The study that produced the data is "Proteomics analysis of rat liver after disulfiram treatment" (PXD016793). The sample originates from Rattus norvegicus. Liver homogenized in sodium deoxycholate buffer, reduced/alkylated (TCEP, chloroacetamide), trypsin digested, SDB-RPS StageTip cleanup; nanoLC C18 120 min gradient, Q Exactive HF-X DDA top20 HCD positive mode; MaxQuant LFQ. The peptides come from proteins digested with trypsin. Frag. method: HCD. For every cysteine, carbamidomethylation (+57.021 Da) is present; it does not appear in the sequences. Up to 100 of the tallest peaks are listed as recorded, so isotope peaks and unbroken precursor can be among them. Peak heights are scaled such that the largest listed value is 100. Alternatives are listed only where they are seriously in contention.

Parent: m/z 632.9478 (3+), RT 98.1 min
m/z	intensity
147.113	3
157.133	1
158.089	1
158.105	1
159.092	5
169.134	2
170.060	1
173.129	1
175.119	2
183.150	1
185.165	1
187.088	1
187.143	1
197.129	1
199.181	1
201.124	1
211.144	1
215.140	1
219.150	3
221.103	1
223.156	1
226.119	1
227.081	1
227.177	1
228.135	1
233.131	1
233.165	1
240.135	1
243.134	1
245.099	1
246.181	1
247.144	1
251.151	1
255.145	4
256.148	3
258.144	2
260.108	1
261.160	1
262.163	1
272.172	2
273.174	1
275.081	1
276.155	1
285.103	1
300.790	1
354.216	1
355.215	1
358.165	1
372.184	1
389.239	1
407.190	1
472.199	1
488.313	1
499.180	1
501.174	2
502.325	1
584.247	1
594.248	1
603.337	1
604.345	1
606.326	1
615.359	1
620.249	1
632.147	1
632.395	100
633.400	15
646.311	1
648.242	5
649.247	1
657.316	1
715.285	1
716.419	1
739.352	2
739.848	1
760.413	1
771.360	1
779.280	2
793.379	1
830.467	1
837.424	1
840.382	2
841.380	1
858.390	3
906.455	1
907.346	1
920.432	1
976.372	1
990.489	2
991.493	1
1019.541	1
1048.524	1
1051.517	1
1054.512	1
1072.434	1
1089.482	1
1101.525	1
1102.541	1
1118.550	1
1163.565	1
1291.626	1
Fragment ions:
147.113 → y(1)
246.181 → y(2)
488.313 → y(4)
603.337 → y(5)
716.419 → y(6)
830.467 → y(7)
990.489 → y(8)
1118.550 → y(9)
285.103 → b(2)
501.174 → b(4)
648.242 → b(5)
779.280 → b(6)
907.346 → b(7)
1101.525 → y(9)-NH3
221.103 → b(2)-CH4SO
584.247 → b(5)-CH4SO
715.285 → b(6)-CH4SO
620.249 → a(5)
604.345 → y(5) isotope
649.247 → b(5) isotope
991.493 → y(8) isotope
Proposed peptide: HM[+15.9949]SEFMQCNLDELVK (confidence 99%)
Modifications: oxidation on M2 | Molecular formula: C79H125N21O27S3 | Calculated monoisotopic mass: 1895.8216 Da | Precursor mass error: -0.0 ppm | Intensity explained: 12% | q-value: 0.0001 | Organism: Rattus norvegicus | Measured neutral mass: 1895.822 Da | Order taken from the database: H1-M2, S3-E4, E12-L13